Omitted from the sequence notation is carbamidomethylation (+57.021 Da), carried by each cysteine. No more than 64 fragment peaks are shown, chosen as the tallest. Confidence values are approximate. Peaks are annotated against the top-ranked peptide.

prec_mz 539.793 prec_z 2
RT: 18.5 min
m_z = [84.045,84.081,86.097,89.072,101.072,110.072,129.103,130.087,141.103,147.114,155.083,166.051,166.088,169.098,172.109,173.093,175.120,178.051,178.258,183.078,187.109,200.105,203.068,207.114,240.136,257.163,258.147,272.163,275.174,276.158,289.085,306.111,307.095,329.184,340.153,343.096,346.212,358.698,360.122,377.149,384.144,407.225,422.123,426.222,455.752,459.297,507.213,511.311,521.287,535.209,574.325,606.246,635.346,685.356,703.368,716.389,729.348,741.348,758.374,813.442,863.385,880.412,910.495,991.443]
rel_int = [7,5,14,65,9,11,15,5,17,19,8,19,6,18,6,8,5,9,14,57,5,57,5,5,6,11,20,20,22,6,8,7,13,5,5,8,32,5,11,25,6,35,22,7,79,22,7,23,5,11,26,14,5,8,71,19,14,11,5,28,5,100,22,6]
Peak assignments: y1 +K at 147.114, y2 +E at 276.158, y6 at 716.389, y6^2 at 358.698, y7 +P at 813.442, y7^2 at 407.225, y8 +P at 910.495, y8^2 at 455.752, b2 +PA at 169.098, y1-H2O at 129.103, y1-NH3 at 130.087, y2-H2O at 258.147, a2 at 141.103, internal-PPPTIE at 635.346, imm(E-H2O) at 84.045, imm(K-NH3) at 84.081, imm(L/I) at 86.097
Assignment: PAPPPTIEEK
Confidence: 99%
Modifications: none
Monoisotopic mass: 1077.5706 Da
Explained intensity: 28%

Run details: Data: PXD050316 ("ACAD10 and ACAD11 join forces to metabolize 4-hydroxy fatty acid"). The material is from Homo sapiens. Sample details: material: cell lysate affinity pull-down; extract: anti-HA pull-down. Proteolysis: trypsin. Instrument: Orbitrap Fusion Lumos; fragmentation: HCD.